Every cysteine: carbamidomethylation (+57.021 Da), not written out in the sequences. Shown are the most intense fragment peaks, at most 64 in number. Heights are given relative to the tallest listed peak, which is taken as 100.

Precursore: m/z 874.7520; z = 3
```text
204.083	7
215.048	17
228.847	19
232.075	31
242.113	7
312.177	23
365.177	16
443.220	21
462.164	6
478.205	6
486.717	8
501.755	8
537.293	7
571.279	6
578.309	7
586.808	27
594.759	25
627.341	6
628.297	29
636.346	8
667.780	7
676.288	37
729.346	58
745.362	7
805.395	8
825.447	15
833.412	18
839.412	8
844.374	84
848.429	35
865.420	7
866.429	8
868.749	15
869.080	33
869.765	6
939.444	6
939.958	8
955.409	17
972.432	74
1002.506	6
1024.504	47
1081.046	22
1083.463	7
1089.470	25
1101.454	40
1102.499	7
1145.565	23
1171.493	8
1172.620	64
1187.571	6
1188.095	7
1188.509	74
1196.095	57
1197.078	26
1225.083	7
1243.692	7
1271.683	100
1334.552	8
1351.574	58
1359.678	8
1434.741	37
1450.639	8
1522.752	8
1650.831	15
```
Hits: {"ACTELGIRTVAVYSEQDTGQMHR": "very strong, 99%"}
Modifications: only the fixed ones | Chemical formula: C108H176N34O38S2 | Precursor error: +0.6 ppm | Bonds covered: 16 of 22 | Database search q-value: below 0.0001 | Observed mass: 2621.234 Da | Residues whose order the peaks leave open: A1-C2, G6-I7, R8-T9, V10-A11, S14-E15, H22-R23
Identified fragments: y2 312.177, y3 443.220, y4 571.279, y5 628.297, y6 729.346, y6²⁺ 365.177, y7 844.374, y8 972.432, y8²⁺ 486.717, y10 1188.509, y10²⁺ 594.759, y11 1351.574, y11²⁺ 676.288, y12 1450.639, y16²⁺ 939.444, y18²⁺ 1024.504, y19²⁺ 1081.046, y20²⁺ 1145.565, y21²⁺ 1196.095, b2 232.075, b4 462.164, b7 745.362, b9 1002.506, b9²⁺ 501.755, b11 1172.620, b11²⁺ 586.808, b12 1271.683, b12²⁺ 636.346, b13 1434.741, b15 1650.831, y8-NH3 955.409, y8-NH3²⁺ 478.205, y9-H2O 1083.463, y10-NH3 1171.493, y11-NH3 1334.552, y11-NH3²⁺ 667.780, y21-NH3²⁺ 1187.571, b12-H2O²⁺ 627.341, a2 204.083, a12 1243.692, parent-H2O³⁺ 868.749, parent-NH3³⁺ 869.080

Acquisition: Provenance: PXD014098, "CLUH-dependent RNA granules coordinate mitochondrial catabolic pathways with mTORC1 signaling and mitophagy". The biological source of the sample is Mus musculus. The study asks how the mRNA-binding protein CLUH organises mitochondrial metabolism in liver cells in response to nutrients. Label-free proteomics compared primary hepatocytes from liver-specific Cluh knockout mice and wild-type littermates, under basal glucose-rich medium and after 2 h of HBSS starvation. Sample details: material: primary hepatocytes; genotype: liver-specific Cluh knockout. The digest was prepared with trypsin. Note that the data were acquired on Q Exactive with HCD fragmentation.